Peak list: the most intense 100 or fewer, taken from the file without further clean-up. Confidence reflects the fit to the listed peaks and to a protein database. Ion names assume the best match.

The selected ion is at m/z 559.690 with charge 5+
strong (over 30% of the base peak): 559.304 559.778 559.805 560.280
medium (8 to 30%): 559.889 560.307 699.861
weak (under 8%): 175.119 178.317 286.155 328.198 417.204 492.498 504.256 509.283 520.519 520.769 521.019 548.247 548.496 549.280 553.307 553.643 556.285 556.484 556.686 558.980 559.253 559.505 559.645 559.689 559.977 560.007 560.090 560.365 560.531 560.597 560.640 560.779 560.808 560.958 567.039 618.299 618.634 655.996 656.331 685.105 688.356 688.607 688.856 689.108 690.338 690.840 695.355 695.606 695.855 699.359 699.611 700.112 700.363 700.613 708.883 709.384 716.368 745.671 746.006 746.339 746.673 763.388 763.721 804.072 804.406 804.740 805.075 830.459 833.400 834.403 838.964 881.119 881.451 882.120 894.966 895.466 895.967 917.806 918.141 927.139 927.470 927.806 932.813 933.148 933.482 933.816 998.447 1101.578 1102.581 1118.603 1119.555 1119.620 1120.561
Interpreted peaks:
175.119  y1
716.368  y6
708.883  z12++
894.966  z16++
881.119  z23+++
618.299  b16+++
655.996  b17+++
509.283  c4
504.256  c8++
804.072  c21+++
556.285  p-NH3^5
559.689  p^5
699.359  p++++
556.484  p-NH3^5 isotope
556.686  p-NH3^5 2nd isotope
559.889  p^5 isotope
560.090  p^5 2nd isotope
618.634  b16+++ isotope
656.331  b17+++ isotope
709.384  z12++ isotope
804.406  c21+++ isotope
804.740  c21+++ 2nd isotope
805.075  c21+++ 3rd isotope
881.451  z23+++ isotope
895.466  z16++ isotope
895.967  z16++ 2nd isotope
Sequence: HKPEYTPHVDTGDYIVIINAEQVR
Match confidence: very high, 99%
PTMs: none; Chemical formula: C125H192N34O39; Monoisotopic mass: 2793.4086 Da; Share of listed intensity explained: 11%; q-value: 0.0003; Measured neutral mass: 2793.414 Da

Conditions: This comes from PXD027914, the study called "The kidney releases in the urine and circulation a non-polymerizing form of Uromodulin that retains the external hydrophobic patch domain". Conditions of this sample: organism: Homo sapiens; method: Orbitrap Fusion Lumos, trypsin digest, EThcD. Digestion was done with trypsin. Ion dissociation was performed by EThcD.